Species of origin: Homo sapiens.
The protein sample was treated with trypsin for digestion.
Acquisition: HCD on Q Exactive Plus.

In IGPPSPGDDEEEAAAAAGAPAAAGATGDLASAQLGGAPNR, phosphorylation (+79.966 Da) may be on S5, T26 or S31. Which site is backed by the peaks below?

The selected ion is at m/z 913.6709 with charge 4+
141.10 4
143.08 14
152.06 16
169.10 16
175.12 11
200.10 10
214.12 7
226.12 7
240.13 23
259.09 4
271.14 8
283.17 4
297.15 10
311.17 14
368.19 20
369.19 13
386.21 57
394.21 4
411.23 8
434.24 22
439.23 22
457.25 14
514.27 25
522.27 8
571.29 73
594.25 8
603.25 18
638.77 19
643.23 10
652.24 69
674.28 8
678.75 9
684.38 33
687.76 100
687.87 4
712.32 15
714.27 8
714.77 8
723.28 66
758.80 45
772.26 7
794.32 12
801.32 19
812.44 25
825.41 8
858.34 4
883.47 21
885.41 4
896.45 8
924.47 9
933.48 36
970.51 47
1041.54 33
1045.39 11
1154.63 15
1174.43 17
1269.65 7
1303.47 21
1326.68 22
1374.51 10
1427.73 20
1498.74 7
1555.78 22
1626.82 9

The signal assigned to y21(2+) at 933.48, b12 at 1303.47 and y17 at 1555.78 is compatible with S5 and not with T26. Localization to S5 is in line with y21(2+) at 933.48, y10 at 970.51 and y11 at 1041.54; localization to S31 is not. The position is S5, as in IGPPS[Phospho]PGDDEEEAAAAAGAPAAAGATGDLASAQLGGAPNR.

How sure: confident, 99%
Matched peaks: 571.29 y6; 386.21 y3; 970.51 y10; 933.48 y21(2+); 1041.54 y11; 684.38 y7; 812.44 y8; 514.27 y5; 240.13 internal APA; 1555.78 y17; 1326.68 y14; 439.23 internal PAAAGA; 434.24 b5-H3PO4; 1303.47 b12; 883.47 y9; 1427.73 y15; 368.19 internal PAAAG; 801.32 b8; 1174.43 b11; 169.10 internal AP; 1154.63 y12; 311.17 internal APAA; 457.25 y4; 143.08 internal AA; 369.19 y3-NH3; 1045.39 b10; 175.12 y1; 297.15 internal AGAP; 200.10 internal AQ; 1374.51 b13; 1626.82 y18; 924.47 y21-H2O(2+); 271.14 internal AAAG; 214.12 internal AAA; 226.12 internal GAP; 1269.65 y13; 141.10 internal AP-CO; 259.09 internal EE